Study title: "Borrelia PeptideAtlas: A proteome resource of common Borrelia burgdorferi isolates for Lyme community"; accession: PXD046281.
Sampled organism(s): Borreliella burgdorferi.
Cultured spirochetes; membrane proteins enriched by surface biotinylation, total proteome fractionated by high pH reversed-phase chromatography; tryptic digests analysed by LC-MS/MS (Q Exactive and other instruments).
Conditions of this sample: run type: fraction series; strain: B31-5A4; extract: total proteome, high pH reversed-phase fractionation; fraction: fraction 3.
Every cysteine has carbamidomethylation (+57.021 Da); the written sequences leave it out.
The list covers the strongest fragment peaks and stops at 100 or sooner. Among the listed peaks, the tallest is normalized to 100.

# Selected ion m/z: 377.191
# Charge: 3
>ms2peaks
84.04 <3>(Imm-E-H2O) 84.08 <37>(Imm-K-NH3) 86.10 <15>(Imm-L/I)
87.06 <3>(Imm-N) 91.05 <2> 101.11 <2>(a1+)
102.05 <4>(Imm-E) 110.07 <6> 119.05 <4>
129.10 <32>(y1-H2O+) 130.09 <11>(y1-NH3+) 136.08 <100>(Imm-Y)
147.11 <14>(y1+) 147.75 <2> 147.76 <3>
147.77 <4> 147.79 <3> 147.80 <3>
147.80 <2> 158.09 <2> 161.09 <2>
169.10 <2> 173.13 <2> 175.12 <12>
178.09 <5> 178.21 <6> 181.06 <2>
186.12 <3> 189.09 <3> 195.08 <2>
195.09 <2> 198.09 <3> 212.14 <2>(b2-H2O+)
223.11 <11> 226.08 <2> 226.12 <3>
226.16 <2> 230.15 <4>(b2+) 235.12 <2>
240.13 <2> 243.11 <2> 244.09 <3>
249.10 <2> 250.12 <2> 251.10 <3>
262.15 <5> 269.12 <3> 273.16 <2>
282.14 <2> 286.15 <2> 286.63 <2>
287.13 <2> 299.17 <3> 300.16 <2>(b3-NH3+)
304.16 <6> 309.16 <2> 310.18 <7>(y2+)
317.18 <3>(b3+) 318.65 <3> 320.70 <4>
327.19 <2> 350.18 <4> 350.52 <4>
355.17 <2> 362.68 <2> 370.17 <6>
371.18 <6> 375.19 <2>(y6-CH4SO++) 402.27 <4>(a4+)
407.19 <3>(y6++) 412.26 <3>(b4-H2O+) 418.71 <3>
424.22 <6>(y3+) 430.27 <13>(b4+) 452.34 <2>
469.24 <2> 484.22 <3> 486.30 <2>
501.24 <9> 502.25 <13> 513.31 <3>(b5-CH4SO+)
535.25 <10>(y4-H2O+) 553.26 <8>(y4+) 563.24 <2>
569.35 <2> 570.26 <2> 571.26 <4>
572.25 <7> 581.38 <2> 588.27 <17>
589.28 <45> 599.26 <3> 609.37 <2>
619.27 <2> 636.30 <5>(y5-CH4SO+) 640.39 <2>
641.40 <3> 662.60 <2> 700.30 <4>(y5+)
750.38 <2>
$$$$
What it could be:
1. KTSLM(+15.99)ENYK [0.99]
Formula: C48H80N12O17S | Cleavages seen: 7 of 8